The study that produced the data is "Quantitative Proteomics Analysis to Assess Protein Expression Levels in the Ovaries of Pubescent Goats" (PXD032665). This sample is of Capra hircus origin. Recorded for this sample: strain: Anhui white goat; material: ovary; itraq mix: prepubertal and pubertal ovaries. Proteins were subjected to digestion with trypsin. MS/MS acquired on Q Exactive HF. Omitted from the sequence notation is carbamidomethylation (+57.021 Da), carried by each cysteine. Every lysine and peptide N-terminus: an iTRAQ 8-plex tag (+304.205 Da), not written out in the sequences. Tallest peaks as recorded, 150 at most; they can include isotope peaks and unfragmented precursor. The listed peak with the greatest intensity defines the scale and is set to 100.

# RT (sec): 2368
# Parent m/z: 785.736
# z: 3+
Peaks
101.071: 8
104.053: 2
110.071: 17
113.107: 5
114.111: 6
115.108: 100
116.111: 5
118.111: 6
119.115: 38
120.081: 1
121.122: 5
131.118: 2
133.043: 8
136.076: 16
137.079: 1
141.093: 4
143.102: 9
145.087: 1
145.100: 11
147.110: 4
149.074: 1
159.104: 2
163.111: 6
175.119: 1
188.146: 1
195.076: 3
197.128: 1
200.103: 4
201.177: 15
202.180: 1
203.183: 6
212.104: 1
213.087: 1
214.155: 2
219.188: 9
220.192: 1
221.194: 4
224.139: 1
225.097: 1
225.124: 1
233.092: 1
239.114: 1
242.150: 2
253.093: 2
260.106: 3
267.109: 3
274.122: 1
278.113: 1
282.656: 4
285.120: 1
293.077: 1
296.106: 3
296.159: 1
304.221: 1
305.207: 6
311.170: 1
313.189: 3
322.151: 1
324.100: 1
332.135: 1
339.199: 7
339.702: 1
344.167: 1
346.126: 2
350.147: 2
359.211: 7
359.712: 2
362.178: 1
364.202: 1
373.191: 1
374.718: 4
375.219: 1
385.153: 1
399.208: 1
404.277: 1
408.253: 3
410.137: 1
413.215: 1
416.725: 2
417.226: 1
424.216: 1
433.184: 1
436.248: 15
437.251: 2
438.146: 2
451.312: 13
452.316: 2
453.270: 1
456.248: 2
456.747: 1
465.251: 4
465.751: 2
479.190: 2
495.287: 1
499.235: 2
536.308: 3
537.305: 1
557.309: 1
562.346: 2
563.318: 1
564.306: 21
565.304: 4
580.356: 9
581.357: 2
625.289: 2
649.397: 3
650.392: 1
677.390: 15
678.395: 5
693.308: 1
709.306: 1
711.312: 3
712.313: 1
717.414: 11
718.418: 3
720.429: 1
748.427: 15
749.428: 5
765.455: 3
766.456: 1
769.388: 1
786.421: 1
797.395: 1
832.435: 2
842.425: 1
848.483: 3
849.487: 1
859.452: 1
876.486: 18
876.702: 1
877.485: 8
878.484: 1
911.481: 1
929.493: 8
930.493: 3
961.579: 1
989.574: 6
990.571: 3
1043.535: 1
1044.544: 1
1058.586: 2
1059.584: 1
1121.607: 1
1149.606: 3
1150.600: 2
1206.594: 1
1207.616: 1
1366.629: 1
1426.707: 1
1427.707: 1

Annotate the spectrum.
115.108 reporter ion
119.115 reporter ion
564.306 b2
876.486 b5
110.071 immonium H
136.076 immonium Y
677.390 b3
436.248 b1
748.427 b4
451.312 y1
717.414 y3
580.356 y2
133.043 immonium C(cam)
929.493 y5
877.485 b5 isotope
101.071 immonium Q
359.211 y3++
114.111 reporter ion
989.574 b6
118.111 reporter ion
678.395 b3 isotope
116.111 reporter ion
113.107 reporter ion
749.428 b4 isotope
121.122 reporter ion
465.251 y5++
200.103 int. AQ
565.304 b2 isotope
930.493 y5 isotope
649.397 a3
718.418 y3 isotope
990.571 b6 isotope
536.308 a2
296.106 int. CY-CO
408.253 a1
267.109 int. HE
1149.606 b7
359.712 y3++ isotope
562.346 y2-H2O
456.248 y5-H2O++
214.155 int. QL-CO
581.357 y2 isotope
1150.600 b7 isotope
242.150 int. QL
253.093 int. DH
832.435 y4
104.053 immonium M
416.725 y4++
452.316 y1 isotope
437.251 b1 isotope
465.751 y5++ isotope
274.122 int. LC
911.481 y5-H2O
417.226 y4++ isotope
1043.535 y6
1121.607 a7
137.079 immonium Y isotope
213.087 int. PD
225.097 int. DH-CO
324.100 int. CY
456.747 y5-H2O++ isotope
1427.707 b9 isotope
239.114 int. HE-CO
878.484 b5 2nd isotope
278.113 int. YN
1206.594 y7
961.579 a6
1366.629 y8
1426.707 b9
720.429 a4
1044.544 y6 isotope
859.452 b5-NH3

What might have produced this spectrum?
MQLAQLCYNPDHEK, 99%

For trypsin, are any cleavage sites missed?
Zero missed sites.